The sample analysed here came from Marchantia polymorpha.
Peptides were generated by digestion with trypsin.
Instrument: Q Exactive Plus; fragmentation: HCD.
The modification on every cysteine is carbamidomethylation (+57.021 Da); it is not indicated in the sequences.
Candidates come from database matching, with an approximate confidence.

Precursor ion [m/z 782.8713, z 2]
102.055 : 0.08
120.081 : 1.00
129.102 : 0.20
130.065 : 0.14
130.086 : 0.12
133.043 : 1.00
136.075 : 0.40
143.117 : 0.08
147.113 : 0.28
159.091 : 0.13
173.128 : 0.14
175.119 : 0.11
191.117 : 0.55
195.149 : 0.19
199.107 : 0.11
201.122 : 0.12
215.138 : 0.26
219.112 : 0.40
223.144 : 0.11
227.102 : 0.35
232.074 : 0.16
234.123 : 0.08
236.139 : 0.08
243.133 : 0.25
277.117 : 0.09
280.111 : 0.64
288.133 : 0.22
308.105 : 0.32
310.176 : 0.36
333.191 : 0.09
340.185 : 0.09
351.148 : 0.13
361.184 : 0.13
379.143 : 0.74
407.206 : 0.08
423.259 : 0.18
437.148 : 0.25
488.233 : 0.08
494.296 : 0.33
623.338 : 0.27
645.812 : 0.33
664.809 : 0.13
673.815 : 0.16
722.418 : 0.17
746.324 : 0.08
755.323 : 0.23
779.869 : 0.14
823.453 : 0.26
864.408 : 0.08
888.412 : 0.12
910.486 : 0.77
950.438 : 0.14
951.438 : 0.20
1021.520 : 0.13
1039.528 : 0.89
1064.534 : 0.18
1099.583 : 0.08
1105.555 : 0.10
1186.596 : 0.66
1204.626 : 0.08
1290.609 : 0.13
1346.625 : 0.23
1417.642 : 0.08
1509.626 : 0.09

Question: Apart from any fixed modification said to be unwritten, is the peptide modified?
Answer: Modifications to report: none.

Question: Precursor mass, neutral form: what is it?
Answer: 1563.728 Da, which is the difference m/z − 1.00728 multiplied by 2.

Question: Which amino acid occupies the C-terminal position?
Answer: K, that is, lysine.

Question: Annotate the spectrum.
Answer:
120.081: imm(F)
133.043: imm(C(cam))
1039.528: y9
910.486: y8
379.143: b3
1186.596: y10
280.111: int. CF-CO
191.117: a2
136.075: imm(Y)
219.112: b2
310.176: y2
494.296: y4
308.105: int. CF
147.113: y1
623.338: y5
823.453: y7
437.148: int. CFE
1346.625: y11
129.102: y1-H2O
423.259: y3
232.074: int. AC
673.815: y11++
173.128: int. TV-CO
351.148: a3
664.809: y11-H2O++
1021.520: y9-H2O
130.086: y1-NH3
201.122: int. TV
277.117: int. FE
102.055: imm(E)

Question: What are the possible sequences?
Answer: FACFESTVEALYK (very high, 99%)

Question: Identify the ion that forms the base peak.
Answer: The ion observed at m/z 120.081 is imm(F). It represents the immonium ion of phenylalanine.

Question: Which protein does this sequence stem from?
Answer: Uncharacterized protein (AXG93_4831s1300, A0A176W8F7), residues 264 to 276.

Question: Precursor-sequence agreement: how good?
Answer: By calculation the m/z is 782.8712, which means an error of +0.1 ppm.

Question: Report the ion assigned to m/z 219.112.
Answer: The m/z 219.112 peak is b2, meaning the first 2 residues (FA), charge 1+.